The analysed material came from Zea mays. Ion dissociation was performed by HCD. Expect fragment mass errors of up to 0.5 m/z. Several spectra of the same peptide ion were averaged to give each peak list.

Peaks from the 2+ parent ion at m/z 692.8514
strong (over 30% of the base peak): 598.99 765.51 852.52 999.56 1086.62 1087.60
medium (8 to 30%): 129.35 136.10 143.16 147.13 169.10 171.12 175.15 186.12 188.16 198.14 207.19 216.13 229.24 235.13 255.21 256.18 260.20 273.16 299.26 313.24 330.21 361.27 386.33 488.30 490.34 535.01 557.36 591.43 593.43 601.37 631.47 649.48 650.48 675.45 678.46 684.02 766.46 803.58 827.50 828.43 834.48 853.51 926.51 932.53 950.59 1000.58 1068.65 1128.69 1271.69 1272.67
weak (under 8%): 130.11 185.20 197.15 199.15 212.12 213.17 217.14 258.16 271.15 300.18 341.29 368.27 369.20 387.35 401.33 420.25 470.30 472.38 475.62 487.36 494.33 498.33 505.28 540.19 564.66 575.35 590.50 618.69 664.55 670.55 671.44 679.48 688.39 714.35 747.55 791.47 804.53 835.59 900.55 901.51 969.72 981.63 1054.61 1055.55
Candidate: LGQSFSSSTETLK (prob. 0.99)
Mods: none | Formula: C59H97N15O23 | Theoretical neutral mass: 1383.6882 Da | Matched intensity: 52% | Bond coverage: 12 of 12 | Order taken from the database: none
Fragment matches: 143.16 = a2, 147.13 = y1, 171.12 = b2, 260.20 = y2, 299.26 = b3, 361.27 = y3, 368.27 = b4-H2O, 386.33 = b4, 472.38 = y4-H2O, 490.34 = y4, 505.28 = a5, 591.43 = y5, 598.99 = y11-H2O^2, 678.46 = y6, 684.02 = parent-H2O^2, 747.55 = y7-H2O, 765.51 = y7, 766.46 = y7 13C, 834.48 = y8-H2O, 852.52 = y8, 853.51 = y8 13C, 981.63 = y9-H2O, 999.56 = y9, 1000.58 = y9 13C, 1086.62 = y10, 1087.60 = y10 13C, 1271.69 = y12, 1272.67 = y12 13C